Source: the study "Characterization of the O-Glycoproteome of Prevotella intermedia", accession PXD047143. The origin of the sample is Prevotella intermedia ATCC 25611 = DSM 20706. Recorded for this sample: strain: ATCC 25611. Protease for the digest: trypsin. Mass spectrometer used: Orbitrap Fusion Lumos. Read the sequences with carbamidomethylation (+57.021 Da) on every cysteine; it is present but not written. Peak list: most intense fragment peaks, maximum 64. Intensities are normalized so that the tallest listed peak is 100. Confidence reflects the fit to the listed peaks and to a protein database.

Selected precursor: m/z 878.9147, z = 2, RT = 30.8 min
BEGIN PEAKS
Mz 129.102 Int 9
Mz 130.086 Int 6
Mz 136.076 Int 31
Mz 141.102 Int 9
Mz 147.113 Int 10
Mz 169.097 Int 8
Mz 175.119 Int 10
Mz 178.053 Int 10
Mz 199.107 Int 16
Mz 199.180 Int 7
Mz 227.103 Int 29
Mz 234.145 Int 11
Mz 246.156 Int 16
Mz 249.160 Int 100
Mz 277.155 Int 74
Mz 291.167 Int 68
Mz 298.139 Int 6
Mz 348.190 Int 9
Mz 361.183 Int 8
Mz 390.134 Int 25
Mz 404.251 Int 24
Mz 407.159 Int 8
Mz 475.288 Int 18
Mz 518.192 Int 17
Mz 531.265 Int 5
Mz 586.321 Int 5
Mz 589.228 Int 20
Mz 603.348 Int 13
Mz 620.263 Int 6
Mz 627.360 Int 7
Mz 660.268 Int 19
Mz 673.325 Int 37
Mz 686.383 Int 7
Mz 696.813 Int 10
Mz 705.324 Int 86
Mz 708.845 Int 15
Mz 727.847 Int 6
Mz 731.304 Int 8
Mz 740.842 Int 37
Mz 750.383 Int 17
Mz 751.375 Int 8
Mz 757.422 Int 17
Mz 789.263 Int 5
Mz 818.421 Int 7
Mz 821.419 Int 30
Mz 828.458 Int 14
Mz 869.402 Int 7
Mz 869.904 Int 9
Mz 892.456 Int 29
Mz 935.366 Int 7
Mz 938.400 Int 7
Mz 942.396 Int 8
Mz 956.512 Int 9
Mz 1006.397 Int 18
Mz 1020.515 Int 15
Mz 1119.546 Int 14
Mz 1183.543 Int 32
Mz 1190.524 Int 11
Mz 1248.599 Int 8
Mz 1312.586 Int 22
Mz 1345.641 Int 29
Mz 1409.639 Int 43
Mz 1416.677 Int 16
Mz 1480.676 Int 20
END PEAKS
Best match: YIAPEM(diox)QAAM(ox)QAIGSK (strong)
Modified residues: dioxidation on M6 and oxidation on M10; Theoretical neutral mass: 1755.8172 Da; Error: -1.3 ppm; Share of listed intensity explained: 86%; Bond coverage: 14 of 15; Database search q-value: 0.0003; Neutral mass: 1755.815 Da; Residues whose order the peaks leave open: Y1-I2
Peaks accounted for: y_1-H2O (129.102), y_1-NH3 (130.086), imm(Y) (136.076), int AP-CO (141.102), y_1 (147.113), int AP (169.097), int PE-CO (199.107), int PE (227.103), y_2 (234.145), a_2 (249.160), b_2 (277.155), y_3 (291.167), int APE (298.139), b_3 (348.190), int PEM(diox) (390.134), y_4 (404.251), y_5 (475.288), int PEM(diox)Q (518.192), y_6-NH3 (586.321), int PEM(diox)QA (589.228), y_6 (603.348), int PEM(diox)QAA (660.268), y_13-CH4SO 2+ (673.325), y_7-CH4SO (686.383), y_13-NH3 2+ (696.813), y_13 2+ (705.324), y_14-CH4SO 2+ (708.845), y_14 2+ (740.842), y_7 (750.383), y_8-CH4SO (757.422), y_8 (821.419), y_9-CH4SO (828.458), p-H2O 2+ (869.904), y_9 (892.456), y_10-CH4SO (956.512), y_10 (1020.515), y_11-CH4SO (1119.546), y_11 (1183.543), y_12 (1312.586), y_13-CH4SO (1345.641), y_13 (1409.639), y_14-CH4SO (1416.677), y_14 (1480.676)